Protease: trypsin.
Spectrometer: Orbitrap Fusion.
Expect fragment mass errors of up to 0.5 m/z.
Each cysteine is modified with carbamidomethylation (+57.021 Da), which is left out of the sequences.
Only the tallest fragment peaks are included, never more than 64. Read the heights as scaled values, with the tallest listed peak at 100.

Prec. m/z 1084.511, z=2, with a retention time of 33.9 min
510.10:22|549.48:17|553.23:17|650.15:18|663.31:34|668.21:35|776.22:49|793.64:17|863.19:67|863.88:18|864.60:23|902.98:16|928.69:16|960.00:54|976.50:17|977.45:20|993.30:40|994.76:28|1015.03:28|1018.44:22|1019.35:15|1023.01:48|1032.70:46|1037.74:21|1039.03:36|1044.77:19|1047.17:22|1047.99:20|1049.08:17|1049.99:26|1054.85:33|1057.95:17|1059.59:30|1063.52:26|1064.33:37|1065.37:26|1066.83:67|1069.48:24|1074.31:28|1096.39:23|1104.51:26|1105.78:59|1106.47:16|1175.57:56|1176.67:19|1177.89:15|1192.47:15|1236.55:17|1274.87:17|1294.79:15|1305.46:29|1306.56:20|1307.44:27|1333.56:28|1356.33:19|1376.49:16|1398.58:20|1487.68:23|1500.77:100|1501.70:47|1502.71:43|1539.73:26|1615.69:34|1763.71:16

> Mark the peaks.
663.31: y5
776.22: y6 +I
863.19: y7 +S
976.50: y8 +L
1104.51: y9 +Q
1175.57: y10 +A
1500.77: y13 +PEV
1615.69: y14 +D
553.23: b5
668.21: b6 +D
993.30: b9 +PEV
1064.33: b10 +A
1192.47: b11 +Q
1305.46: b12 +L
650.15: b6-H2O
1487.68: b14-H2O
1065.37: b10 isotope
1176.67: y10 isotope
1306.56: b12 isotope
1501.70: y13 isotope

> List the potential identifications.
SACSFDPEVAQLSINTICR
Match probability: 99%

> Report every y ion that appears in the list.
y5, y6, y7, y8, y9, y10, y13 and y14.

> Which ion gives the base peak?
Identity of m/z 1500.77: y13 - the last 13 residues (PEVAQLSINTICR), charge 1+.

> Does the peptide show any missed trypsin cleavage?
No site was missed.

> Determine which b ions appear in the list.
b5, b6, b9, b10, b11 and b12.